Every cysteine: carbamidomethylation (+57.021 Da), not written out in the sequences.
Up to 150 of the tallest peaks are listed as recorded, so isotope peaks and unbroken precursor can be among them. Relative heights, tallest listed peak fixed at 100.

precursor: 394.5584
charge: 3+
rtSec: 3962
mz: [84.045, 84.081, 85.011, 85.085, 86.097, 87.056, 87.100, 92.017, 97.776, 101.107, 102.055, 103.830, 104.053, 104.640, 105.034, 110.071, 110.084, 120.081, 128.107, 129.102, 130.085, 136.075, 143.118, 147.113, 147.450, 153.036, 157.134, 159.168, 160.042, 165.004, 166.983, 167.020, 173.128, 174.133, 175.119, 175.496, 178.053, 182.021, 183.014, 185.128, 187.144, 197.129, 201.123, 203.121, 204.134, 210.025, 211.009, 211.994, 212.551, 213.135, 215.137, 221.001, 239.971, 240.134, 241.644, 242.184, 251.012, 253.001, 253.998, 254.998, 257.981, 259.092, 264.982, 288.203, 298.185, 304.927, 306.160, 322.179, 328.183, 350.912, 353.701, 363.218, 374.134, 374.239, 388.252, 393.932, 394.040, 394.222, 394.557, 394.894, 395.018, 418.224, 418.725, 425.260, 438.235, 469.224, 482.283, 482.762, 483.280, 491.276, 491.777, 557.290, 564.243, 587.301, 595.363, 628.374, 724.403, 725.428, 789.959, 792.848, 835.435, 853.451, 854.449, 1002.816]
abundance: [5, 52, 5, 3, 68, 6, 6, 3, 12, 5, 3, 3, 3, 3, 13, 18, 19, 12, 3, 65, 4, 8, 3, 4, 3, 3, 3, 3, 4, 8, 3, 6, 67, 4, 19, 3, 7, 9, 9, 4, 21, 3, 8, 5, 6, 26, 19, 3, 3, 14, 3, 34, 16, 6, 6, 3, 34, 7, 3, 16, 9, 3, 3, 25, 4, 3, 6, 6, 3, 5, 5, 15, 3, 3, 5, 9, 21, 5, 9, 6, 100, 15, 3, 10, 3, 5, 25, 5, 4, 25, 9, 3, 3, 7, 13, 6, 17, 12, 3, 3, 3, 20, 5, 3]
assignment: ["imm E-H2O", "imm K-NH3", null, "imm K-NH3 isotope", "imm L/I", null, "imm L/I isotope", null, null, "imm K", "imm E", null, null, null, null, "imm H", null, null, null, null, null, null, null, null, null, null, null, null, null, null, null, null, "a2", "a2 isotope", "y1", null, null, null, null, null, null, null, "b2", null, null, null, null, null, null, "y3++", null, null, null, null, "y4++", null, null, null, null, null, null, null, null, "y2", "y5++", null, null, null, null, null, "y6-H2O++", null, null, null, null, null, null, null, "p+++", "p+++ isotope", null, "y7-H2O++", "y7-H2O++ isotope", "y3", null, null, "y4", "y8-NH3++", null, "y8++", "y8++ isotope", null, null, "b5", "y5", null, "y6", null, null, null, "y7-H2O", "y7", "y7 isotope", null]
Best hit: SLKEELGHLR 0.99
Mods: none; Error: -2.6 ppm; Cleavages seen: 8 of 9; From protein: Centrosomal protein CCDC61 (Ccdc61, Q3UJV1); Protein's organism: Mus musculus; Observed mass: 1180.653 Da; Order taken from the database: S1-L2

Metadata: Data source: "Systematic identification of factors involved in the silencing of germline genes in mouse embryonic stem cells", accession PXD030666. Taxonomy: Mus musculus. The study seeks factors that silence germline genes in mouse embryonic stem cells, using a genome-wide CRISPR knockout screen with a Dazl-GFP reporter. For proteomics, endogenous USP7 was immunoprecipitated from wild-type and Usp7-knockout embryonic stem cells in three independent experiments. The knockout cells serve as the negative control for identifying USP7 interactors. Lysis in Tris/NaCl/Triton buffer with sonication; anti-USP7 immunoprecipitation on Protein A/G magnetic beads; SDS elution; trypsin digestion; nanoLC-MS/MS on EASY-nLC 1000 coupled to a Q Exactive Plus. Sample details: material: embryonic stem cells; genotype: Usp7 knockout; treatment: anti-USP7 immunoprecipitation; extract: USP7 immunoprecipitate. Peptides were generated by digestion with trypsin. Instrument used: Q Exactive Plus.